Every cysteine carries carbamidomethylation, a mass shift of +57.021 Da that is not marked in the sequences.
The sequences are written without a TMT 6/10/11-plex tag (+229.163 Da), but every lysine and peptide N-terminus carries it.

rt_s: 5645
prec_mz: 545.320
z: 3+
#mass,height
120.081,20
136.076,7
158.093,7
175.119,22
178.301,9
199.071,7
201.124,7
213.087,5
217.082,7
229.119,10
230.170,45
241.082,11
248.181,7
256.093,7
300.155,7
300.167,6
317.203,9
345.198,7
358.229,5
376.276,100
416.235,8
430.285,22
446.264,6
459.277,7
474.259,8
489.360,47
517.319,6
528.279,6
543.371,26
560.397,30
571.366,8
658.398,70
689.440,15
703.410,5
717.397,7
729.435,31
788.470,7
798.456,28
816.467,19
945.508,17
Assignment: SLLDASEEAIK [0.99]
Mods: only the fixed ones
Formula: C66[13C]8H126N14[15N]2O24
Calculated mass: 1632.9340 Da
Explained intensity: 74%
Bond coverage: 10 of 10
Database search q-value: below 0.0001
Protein: Vinculin (Vcl, Q64727)
Protein positions: 721-731
Neutral mass: 1632.938 Da
Peak identities: y1 at 376.28, b4 at 658.40, y2 at 489.36, cleaved tag at 230.17, b5 at 729.44, y3 at 560.40, b6-18 at 798.46, b3 at 543.37, b2 at 430.29, b6 at 816.47, b7 at 945.51, y4 at 689.44, internal LD at 229.12, b1 at 317.20, internal SE-18 at 199.07, internal SE at 217.08, internal LD-28 at 201.12, a6 at 788.47, internal LDA at 300.16

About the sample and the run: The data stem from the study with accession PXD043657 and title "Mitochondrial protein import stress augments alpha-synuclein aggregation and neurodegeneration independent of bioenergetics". Taxon: Mus musculus. Experimental condition: material: spinal cord, Triton X-100 insoluble fraction; extract: 0.5% Triton X-100 insoluble fraction. The protein sample was treated with trypsin for digestion. Spectra were acquired on Orbitrap Fusion Lumos.